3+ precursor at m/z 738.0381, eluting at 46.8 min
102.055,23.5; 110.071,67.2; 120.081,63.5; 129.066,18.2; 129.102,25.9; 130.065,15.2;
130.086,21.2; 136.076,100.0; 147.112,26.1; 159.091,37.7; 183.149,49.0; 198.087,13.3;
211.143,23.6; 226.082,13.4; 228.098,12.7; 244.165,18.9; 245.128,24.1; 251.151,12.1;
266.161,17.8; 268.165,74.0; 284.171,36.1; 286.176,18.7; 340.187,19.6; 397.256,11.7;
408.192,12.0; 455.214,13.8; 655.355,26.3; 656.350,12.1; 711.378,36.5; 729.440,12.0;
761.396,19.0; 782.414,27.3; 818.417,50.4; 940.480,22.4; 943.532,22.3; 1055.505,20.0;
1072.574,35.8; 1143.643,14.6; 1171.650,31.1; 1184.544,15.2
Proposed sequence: K[Carbamidomethyl]GPAPFYPLEDGTAGEQLHK, 0.25; or [Carbamidomethyl]-KGPAPFYPLEDGTAGEQLHK, 0.20
Neutral mass: 2211.092 Da
Peak assignments under the best match: E immonium (102.055) | H immonium (110.071) | F immonium (120.081) | internal AG (129.066) | y1-H2O (129.102) | y1-NH3 (130.086) | Y immonium (136.076) | y1 (147.112) | internal PL-CO (183.149) | internal PL (211.143) | internal PF (245.128) | internal LH (251.151) | y2-H2O (266.161) | y2 (284.171) | internal PLE (340.187) | y3 (397.256) | internal PFY (408.192) | internal PLED (455.214) | b6 (655.355) | y6 (711.378) | y7 (782.414) | b7 (818.417) | y9 (940.480) | y10 (1055.505) | y11 (1184.544)

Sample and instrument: The digesting enzyme was trypsin. Recorded with HCD fragmentation (instrument: Q Exactive).